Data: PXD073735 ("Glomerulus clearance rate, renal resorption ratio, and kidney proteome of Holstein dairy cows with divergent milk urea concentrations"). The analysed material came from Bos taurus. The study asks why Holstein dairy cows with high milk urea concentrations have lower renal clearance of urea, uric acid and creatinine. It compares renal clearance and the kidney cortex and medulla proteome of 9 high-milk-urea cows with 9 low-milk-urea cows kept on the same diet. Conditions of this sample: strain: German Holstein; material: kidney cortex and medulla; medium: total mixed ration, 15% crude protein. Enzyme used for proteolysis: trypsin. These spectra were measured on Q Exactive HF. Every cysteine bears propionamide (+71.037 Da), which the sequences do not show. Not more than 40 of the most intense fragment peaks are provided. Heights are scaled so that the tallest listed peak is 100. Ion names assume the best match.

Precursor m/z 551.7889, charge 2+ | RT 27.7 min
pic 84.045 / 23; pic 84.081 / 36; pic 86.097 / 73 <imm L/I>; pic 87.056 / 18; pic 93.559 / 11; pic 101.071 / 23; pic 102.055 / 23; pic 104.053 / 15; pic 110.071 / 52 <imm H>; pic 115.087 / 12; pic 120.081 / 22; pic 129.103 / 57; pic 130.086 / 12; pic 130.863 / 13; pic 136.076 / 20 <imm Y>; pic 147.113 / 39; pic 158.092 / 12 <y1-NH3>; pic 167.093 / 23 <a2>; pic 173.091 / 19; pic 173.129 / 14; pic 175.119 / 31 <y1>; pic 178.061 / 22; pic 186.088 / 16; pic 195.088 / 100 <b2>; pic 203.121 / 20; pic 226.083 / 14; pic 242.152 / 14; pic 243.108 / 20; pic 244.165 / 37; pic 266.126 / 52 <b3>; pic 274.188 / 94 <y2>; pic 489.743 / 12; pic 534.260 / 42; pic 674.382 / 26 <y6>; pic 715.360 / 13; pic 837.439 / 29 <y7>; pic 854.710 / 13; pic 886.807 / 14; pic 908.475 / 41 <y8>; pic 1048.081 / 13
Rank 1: GHAYAITDVR (0.90)
Chemical formula: C48H75N15O15
Precursor mass error: +5.9 ppm
Share of listed intensity explained: 48%
Stretches of unproven order: G1-H2, A5-D8